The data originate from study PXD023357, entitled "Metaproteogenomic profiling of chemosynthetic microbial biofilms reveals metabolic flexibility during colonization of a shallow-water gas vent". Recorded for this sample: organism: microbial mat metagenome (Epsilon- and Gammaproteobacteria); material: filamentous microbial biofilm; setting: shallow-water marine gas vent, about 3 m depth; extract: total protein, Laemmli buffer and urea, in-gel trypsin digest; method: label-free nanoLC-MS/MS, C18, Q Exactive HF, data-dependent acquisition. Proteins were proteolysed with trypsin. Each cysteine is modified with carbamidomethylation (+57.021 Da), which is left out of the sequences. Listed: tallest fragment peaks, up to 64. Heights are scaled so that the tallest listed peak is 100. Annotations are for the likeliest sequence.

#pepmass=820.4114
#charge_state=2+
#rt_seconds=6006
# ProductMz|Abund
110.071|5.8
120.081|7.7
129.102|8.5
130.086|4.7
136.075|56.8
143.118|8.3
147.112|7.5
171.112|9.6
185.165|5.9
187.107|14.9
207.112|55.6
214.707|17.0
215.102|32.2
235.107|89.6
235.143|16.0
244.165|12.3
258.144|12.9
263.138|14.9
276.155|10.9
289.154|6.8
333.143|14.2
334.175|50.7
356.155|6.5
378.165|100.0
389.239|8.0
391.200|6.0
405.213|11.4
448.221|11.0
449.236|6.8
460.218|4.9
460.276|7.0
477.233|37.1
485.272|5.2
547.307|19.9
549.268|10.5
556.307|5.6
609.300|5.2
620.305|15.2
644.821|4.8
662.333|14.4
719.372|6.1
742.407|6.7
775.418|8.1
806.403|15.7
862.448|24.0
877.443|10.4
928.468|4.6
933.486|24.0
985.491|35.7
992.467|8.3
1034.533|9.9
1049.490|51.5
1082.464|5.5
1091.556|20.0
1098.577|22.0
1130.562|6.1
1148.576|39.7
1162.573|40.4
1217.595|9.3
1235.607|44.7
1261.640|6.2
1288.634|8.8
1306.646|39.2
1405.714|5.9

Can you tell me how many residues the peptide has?
The peptide has 17 residues.

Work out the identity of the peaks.
immonium F: 120.081
y1-H2O: 129.102
y1-NH3: 130.086
VA-CO internal: 143.118
y1: 147.112
VA internal: 171.112
a2: 207.112
b2: 235.107
y2-H2O: 258.144
y2: 276.155
b3: 334.175
y3: 389.239
b4: 405.213
y4: 460.276
y5: 547.307
b6: 549.268
y13-H2O 2+: 609.300
y14-H2O 2+: 644.821
y6: 662.333
y7: 775.418
y8: 862.448
y9: 933.486
y10: 1034.533
y11: 1091.556
y12-H2O: 1130.562
y12: 1148.576
y13-H2O: 1217.595
y13: 1235.607
y14-H2O: 1288.634
y14: 1306.646
y15: 1405.714

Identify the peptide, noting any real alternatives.
SFVASGGTASLDSAIEK - 0.99

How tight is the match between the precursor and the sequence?
The m/z calculates to 820.4123, so the error is -1.1 ppm.

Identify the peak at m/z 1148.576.
m/z: 1148.576 | Ion: y12 | Description: the last 12 residues (GGTASLDSAIEK), charge 1+

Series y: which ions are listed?
y1, y2, y3, y4, y5, y6, y7, y8, y9, y10, y11, y12, y13, y14 and y15.